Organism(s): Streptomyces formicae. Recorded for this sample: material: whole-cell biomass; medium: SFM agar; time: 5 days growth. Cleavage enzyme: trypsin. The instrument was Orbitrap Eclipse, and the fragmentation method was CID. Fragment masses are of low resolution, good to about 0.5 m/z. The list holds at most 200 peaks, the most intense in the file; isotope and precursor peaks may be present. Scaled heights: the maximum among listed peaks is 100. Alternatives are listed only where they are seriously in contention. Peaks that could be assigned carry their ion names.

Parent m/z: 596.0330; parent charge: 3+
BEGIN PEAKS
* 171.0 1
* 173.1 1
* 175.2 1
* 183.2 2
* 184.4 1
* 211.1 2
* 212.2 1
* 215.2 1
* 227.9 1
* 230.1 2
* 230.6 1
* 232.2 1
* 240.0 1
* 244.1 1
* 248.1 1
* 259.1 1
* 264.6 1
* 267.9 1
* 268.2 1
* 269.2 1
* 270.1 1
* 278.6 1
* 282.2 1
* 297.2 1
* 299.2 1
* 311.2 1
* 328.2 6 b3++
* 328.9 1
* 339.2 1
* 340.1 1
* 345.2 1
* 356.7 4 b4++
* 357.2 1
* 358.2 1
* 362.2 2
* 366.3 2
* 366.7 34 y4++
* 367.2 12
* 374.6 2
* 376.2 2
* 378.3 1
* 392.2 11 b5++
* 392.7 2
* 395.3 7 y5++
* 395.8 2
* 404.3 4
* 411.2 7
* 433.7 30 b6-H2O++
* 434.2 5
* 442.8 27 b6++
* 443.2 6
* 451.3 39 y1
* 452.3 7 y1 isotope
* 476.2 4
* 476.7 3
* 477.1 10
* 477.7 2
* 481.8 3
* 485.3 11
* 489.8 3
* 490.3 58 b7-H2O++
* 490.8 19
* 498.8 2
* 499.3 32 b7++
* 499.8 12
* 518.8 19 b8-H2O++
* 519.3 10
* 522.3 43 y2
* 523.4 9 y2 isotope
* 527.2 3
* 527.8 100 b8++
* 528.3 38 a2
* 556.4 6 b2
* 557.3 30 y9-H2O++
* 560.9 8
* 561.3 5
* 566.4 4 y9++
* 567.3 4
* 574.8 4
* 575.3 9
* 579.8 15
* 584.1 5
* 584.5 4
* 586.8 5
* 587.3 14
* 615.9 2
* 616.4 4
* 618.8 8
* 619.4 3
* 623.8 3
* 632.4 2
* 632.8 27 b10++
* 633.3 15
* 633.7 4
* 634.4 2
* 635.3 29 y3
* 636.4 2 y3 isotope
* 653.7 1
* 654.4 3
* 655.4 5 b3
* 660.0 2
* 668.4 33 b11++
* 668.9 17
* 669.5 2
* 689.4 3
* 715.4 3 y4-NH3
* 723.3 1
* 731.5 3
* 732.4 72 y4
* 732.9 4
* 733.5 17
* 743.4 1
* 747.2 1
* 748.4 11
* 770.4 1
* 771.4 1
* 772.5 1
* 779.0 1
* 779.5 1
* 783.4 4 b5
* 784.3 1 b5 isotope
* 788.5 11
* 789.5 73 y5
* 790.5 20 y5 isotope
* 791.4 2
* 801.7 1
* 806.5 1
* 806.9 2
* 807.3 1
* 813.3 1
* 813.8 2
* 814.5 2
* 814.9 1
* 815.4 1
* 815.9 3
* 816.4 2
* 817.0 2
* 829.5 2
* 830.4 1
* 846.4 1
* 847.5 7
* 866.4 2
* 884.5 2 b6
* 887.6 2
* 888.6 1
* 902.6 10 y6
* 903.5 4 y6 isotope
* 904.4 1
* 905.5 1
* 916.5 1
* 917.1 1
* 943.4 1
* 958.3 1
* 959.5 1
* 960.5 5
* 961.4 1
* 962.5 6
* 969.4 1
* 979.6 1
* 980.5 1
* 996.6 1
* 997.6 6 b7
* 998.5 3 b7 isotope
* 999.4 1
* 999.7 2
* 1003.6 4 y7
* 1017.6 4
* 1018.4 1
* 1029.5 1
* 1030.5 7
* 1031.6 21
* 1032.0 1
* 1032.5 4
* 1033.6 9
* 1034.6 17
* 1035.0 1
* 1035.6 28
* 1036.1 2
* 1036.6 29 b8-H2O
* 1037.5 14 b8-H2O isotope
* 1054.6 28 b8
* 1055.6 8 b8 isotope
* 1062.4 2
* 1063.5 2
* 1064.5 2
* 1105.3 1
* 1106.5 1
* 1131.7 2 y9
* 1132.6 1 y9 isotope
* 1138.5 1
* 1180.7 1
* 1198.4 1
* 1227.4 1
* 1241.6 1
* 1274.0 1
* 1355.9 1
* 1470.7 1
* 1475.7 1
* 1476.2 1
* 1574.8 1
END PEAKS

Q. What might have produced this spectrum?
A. [TMTpro]-NHVGATLGPIAK[TMTpro] [very strong]

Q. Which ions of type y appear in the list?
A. y1, y2, y3, y4, y5, y6, y7 and y9.

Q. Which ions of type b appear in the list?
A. b2, b3, b4, b5, b6, b7, b8, b10 and b11.

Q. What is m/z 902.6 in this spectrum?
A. That peak, m/z 902.6, is y6: the last 6 residues (LGPIAK), charge 1+.

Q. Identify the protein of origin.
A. Acetyl-coenzyme A synthetase (acsA, A0A291QD06), residues 583 to 594.